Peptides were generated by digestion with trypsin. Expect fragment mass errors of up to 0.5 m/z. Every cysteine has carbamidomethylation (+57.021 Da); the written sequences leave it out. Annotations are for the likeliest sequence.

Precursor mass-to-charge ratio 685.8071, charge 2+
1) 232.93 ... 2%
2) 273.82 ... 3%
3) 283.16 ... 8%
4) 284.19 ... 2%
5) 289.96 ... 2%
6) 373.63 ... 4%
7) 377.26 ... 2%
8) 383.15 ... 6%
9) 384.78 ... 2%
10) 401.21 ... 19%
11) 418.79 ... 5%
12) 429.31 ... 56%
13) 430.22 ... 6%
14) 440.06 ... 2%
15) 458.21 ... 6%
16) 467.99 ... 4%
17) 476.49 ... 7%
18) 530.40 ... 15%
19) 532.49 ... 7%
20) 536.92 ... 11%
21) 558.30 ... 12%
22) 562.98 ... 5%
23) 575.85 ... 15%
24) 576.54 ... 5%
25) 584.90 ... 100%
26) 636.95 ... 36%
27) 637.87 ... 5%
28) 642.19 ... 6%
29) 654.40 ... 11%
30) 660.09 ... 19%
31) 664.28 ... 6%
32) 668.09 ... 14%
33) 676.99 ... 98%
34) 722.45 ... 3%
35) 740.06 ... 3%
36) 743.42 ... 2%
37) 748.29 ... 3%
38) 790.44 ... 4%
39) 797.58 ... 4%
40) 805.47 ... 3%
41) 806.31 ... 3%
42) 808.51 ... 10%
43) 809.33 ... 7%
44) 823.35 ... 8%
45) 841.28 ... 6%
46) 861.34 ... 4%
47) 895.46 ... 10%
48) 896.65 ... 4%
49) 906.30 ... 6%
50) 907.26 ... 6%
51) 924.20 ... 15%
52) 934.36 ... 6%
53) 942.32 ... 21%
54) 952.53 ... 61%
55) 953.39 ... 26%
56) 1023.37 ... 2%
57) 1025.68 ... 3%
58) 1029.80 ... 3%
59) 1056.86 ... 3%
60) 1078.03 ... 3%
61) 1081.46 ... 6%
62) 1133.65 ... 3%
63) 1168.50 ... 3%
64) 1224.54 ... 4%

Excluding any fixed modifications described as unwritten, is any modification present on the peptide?
The answer is no.

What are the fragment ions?
429.31 (y4), 530.40 (y5), 808.51 (y7), 895.46 (y8), 952.53 (y9), 1081.46 (y10), 1168.50 (y11), 584.90 (y11(2+)), 841.28 (b8), 942.32 (b9), 1224.54 (b12), 790.44 (y7-H2O), 575.85 (y11-H2O(2+)), 401.21 (b4-H2O), 458.21 (b5-H2O), 823.35 (b8-H2O), 676.99 (p-H2O(2+)), 430.22 (y4 isotope), 896.65 (y8 isotope), 953.39 (y9 isotope)

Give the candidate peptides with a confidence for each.
* SDSEGSDYTPGKK (confident)

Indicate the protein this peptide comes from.
Chromodomain-helicase-DNA-binding protein 4 (CHD4, Q14839), residues 103 to 115.

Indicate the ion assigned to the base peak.
m/z 584.90, ion y11(2+), the last 11 residues (SEGSDYTPGKK), charge 2+.